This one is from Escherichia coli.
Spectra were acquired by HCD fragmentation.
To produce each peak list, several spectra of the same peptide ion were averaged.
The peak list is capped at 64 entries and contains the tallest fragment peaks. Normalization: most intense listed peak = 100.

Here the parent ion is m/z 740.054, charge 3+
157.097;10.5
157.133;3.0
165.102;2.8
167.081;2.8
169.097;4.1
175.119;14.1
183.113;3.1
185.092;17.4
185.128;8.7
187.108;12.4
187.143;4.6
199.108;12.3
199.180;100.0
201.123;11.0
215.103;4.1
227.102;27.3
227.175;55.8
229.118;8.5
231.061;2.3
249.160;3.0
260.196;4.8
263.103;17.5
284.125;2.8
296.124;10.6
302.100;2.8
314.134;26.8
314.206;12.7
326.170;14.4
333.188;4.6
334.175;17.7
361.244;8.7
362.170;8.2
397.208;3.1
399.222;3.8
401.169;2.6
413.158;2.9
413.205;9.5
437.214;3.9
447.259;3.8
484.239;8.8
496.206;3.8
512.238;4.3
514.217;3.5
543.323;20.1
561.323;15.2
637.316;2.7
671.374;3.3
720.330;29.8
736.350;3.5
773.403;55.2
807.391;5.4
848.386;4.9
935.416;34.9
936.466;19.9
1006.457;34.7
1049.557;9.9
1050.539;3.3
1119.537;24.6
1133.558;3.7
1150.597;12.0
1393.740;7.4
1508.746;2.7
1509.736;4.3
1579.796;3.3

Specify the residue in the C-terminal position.
K, that is, lysine.

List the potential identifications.
1. LLSPEVAN[+0.9840]DKTLYPDAETIK (very strong, 99%)

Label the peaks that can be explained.
199.180 [a2], 227.175 [b2], 773.403 [y7], 227.102 [internal-PE], 314.134 [internal-SPE], 936.466 [y8], 185.092 [internal-SP], 561.323 [y5], 326.170 [internal-PEV], 314.206 [b3], 199.108 [internal-PE-CO], 1150.597 [y10], 201.123 [internal-LS], 296.124 [internal-SPE-H2O], 157.097 [internal-SP-CO], 1049.557 [y9], 413.205 [internal-SPEV], 361.244 [y3], 229.118 [internal-EV], 260.196 [y2], 512.238 [internal-PEVAN[+0.9840]], 1509.736 [y13 M+1], 514.217 [internal-PDAET], 1050.539 [b10-H2O], 1579.796 [y14], 397.208 [internal-PEVA], 183.113 [internal-LS-H2O], 167.081 [internal-SP-H2O], 284.125 [internal-PDA], 302.100 [internal-AN[+0.9840]D], 1508.746 [y13], 401.169 [internal-VAN[+0.9840]D], 231.061 [internal-N[+0.9840]D]

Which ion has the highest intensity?
The ion at m/z 199.180 is a2, corresponding to the first 2 residues (LL), charge 1+, minus CO.

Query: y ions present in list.
y2, y3, y5, y7, y8, y9, y10, y13 and y14.

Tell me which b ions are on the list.
b2 and b3.

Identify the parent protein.
Spermidine/putrescine-binding periplasmic protein (potD, P0AFK9), residues 303 to 322.